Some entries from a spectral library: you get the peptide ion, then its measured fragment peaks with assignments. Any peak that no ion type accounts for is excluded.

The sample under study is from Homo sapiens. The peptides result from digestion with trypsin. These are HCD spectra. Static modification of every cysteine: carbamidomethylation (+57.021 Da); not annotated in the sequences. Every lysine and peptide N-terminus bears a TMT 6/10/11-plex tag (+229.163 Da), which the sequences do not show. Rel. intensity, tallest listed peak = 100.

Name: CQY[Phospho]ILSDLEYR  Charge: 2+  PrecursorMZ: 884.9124
1189.512,18.30 "b7"
987.452,11.01 "b5"
874.373,22.57 "b4"
782.365,11.90 "y6"
761.287,22.07 "b3"
695.333,10.60 "y5"
580.307,78.98 "y4"
518.257,14.41 "b2"
390.199,28.25 "b1"
362.205,15.92 "a1"
338.181,100.00 "y2"
321.155,19.86 "y2-NH3"
230.169,53.05 "intact tag"
216.041,12.30 "imm(Y(ph))"
175.118,48.45 "y1"
158.092,19.90 "y1-NH3"
136.075,36.81 "imm(Y)"
112.087,11.68 "imm(R-NH3)"
Reliability: secure, 99%